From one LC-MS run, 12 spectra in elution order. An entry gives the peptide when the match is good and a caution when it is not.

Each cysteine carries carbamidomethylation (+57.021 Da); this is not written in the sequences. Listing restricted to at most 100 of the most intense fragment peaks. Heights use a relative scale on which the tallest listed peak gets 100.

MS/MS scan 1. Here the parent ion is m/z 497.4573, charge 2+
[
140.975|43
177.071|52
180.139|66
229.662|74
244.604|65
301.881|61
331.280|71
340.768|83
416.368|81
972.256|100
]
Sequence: not identified

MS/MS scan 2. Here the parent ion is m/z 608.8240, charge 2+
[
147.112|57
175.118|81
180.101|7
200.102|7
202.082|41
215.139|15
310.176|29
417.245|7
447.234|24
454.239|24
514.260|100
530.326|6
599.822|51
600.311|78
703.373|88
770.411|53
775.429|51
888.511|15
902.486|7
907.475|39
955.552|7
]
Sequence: not identified

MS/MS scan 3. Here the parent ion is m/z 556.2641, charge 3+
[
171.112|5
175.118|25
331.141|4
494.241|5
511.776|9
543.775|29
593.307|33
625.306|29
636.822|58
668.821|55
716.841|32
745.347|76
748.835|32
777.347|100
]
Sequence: LGCSYVVM[+15.9949]GHSERR 0.98
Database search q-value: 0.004
Peak labels:
- b(2), 171.112
- y(1), 175.118
- b(3), 331.141
- y(8)++, 494.241
- y(9)-CH4SO++, 511.776
- y(9)++, 543.775
- y(10)-CH4SO++, 593.307
- y(10)++, 625.306
- y(11)-CH4SO++, 636.822
- y(11)++, 668.821
- y(12)-CH4SO++, 716.841
- y(13)-CH4SO++, 745.347
- y(12)++, 748.835
- y(13)++, 777.347

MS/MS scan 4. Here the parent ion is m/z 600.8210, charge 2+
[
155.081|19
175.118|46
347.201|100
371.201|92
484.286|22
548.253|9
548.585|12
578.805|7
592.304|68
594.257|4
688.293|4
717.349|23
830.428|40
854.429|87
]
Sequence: RVDIPSADATR 0.85; else other 0.15
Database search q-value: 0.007
Peak labels:
- y(1), 175.118
- y(3), 347.201
- b(3), 371.201
- b(4), 484.286
- prec-NH3++, 592.304
- y(7), 717.349
- y(8), 830.428
- b(8), 854.429

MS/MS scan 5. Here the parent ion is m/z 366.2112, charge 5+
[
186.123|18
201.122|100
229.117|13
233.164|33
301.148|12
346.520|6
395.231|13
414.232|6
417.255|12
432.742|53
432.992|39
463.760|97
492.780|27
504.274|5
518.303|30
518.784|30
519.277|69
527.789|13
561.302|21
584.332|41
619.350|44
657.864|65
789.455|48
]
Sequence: VGKDLFIQHGLTTNRK 0.99
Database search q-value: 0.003
Peak labels:
- internal GK, 186.123
- internal DL-CO, 201.122
- internal DL, 229.117
- internal GKD, 301.148
- y(7)++, 395.231
- internal GKDL, 414.232
- y(3), 417.255
- y(8)++, 463.760
- y(4), 518.303
- y(9)-H2O++, 518.784
- y(9)-NH3++, 519.277
- y(9)++, 527.789
- y(10)++, 584.332
- y(5), 619.350
- y(11)++, 657.864
- y(7), 789.455

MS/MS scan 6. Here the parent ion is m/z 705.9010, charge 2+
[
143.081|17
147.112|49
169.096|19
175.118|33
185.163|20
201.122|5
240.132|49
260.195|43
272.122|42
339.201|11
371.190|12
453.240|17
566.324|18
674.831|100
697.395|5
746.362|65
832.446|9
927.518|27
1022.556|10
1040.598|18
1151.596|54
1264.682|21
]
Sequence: AAEVLGRPVEELK 0.98
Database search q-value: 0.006
Peak labels:
- b(2), 143.081
- y(1), 147.112
- y(2), 260.195
- b(3), 272.122
- b(4), 371.190
- b(7), 697.395
- y(8), 927.518
- b(10), 1022.556
- y(9), 1040.598
- b(11), 1151.596
- b(12), 1264.682

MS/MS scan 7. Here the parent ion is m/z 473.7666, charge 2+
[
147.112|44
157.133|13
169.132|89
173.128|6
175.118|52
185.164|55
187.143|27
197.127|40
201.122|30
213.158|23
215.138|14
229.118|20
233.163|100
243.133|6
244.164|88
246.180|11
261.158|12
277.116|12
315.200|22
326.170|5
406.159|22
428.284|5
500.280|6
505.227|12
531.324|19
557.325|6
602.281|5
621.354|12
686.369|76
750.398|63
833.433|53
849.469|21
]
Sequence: LFEELAPK 0.95
Peak labels:
- y(1), 147.112
- internal EL-CO, 215.138
- a(2), 233.163
- internal EL, 243.133
- y(2), 244.164
- b(2), 261.158
- internal FE, 277.116
- y(3), 315.200
- internal FEE, 406.159
- y(4), 428.284
- y(5), 557.325
- y(6), 686.369
- y(7), 833.433

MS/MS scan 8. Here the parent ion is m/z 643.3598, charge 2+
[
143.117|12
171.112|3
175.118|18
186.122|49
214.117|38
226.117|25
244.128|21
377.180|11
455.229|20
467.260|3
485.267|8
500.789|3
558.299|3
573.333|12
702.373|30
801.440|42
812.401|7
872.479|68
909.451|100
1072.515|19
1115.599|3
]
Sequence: GIDKAVEAVVER 0.99
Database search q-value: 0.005
Peak labels:
- a(2), 143.117
- b(2), 171.112
- y(1), 175.118
- internal DK, 244.128
- b(5)-H2O, 467.260
- b(5), 485.267
- y(9)++, 500.789
- y(10)++, 558.299
- y(5), 573.333
- y(6), 702.373
- y(7), 801.440
- y(8), 872.479
- y(10), 1115.599

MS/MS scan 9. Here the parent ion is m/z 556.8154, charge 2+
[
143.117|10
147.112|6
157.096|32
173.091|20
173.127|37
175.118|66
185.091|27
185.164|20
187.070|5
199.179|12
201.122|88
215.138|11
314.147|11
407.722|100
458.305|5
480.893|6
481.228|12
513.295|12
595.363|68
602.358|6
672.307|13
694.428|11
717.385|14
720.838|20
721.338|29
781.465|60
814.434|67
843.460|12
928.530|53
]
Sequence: SPFSVHVALR 0.99
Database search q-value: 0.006
Peak labels:
- a(2), 157.096
- y(1), 175.118
- b(2), 185.091
- b(3)-H2O, 314.147
- y(4), 458.305
- y(9)++, 513.295
- y(5), 595.363
- y(6), 694.428
- y(7), 781.465
- y(8), 928.530

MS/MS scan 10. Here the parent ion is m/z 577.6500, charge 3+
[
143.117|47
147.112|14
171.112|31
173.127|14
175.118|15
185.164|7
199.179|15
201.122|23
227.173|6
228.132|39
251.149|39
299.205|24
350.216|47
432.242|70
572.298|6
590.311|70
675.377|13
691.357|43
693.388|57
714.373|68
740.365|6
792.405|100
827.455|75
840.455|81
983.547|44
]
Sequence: no confident match

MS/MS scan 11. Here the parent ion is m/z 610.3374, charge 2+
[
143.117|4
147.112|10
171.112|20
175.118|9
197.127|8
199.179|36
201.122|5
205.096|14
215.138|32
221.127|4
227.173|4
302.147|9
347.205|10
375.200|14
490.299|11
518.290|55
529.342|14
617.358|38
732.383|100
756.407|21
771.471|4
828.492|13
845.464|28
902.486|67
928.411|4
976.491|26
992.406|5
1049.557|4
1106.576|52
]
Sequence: IGFGIDVGGSGIK 0.99
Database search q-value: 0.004
Peak labels:
- a(2), 143.117
- y(1), 147.112
- b(2), 171.112
- internal GF, 205.096
- a(4), 347.205
- b(4), 375.200
- y(6), 518.290
- y(7), 617.358
- y(8), 732.383
- y(9), 845.464
- y(10), 902.486
- y(11), 1049.557
- y(12), 1106.576

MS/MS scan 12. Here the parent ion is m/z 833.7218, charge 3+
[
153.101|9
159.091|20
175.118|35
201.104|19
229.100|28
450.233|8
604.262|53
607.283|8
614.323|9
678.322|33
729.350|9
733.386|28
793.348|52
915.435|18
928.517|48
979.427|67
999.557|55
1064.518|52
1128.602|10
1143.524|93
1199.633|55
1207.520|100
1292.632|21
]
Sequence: TAAKDFVTTEVEPMWDAADVM[+15.9949]R 0.90
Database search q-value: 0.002
Peak labels:
- imm W, 159.091
- y(1), 175.118
- internal PM-CO, 201.104
- internal PM, 229.100
- y(10)++, 604.262
- y(5), 607.283
- y(6)-CH4SO, 614.323
- y(6), 678.322
- y(7)-CH4SO, 729.350
- b(7), 733.386
- y(7), 793.348
- y(8)-CH4SO, 915.435
- y(8), 979.427
- b(10), 1064.518
- y(10)-CH4SO, 1143.524
- y(10), 1207.520
- b(12), 1292.632

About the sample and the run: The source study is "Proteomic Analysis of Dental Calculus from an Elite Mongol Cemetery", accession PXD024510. Dental calculus demineralised and proteins extracted by SP3 modified for calculus, trypsin digestion; nanoLC on C18 HSS T3 column, Q Exactive or Q Exactive HF, data-dependent top-12 HCD. Sample details: organism: Homo sapiens; material: dental calculus (archaeological); extract: SP3 protein extraction, trypsin digest. The proteins were cleaved with trypsin.